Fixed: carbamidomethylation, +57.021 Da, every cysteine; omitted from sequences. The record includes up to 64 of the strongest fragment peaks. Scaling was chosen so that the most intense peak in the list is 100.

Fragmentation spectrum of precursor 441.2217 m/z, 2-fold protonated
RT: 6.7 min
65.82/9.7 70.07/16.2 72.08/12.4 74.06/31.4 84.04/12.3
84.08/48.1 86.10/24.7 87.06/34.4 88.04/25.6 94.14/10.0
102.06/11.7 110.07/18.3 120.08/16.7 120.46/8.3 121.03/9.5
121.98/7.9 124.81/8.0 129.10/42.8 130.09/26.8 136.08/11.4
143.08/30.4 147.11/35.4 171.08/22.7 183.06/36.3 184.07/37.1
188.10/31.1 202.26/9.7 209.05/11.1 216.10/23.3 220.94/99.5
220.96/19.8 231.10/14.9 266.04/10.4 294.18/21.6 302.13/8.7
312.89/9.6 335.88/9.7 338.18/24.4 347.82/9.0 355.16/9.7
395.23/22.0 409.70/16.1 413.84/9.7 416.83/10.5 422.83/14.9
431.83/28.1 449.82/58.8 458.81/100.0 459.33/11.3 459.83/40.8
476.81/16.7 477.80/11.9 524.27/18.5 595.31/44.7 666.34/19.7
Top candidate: NTAAETFK (secure)
Theoretical neutral mass: 880.4290 Da; Mass error: -0.2 ppm; Share of listed intensity explained: 34%
Annotation: 74.06 = imm. T | 84.04 = imm. E-H2O | 84.08 = imm. K-NH3 | 87.06 = a1 | 102.06 = imm. E | 120.08 = imm. F | 129.10 = y1-H2O | 130.09 = y1-NH3 | 147.11 = y1 | 188.10 = a2 | 216.10 = b2 | 294.18 = y2 | 395.23 = y3 | 524.27 = y4 | 595.31 = y5 | 666.34 = y6

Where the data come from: Sampled organism(s): Saccharomyces cerevisiae. Conditions of this sample: strain: BY4741; material: anti-HA immunoprecipitate of cell lysate; genotype: rub1 deletion expressing HA-tagged yeast Rub1; treatment: anti-HA immunoprecipitation; medium: YPD; extract: in-gel tryptic digest. Digested with trypsin. Tandem mass spectra were obtained on Q Exactive HF by means of HCD fragmentation.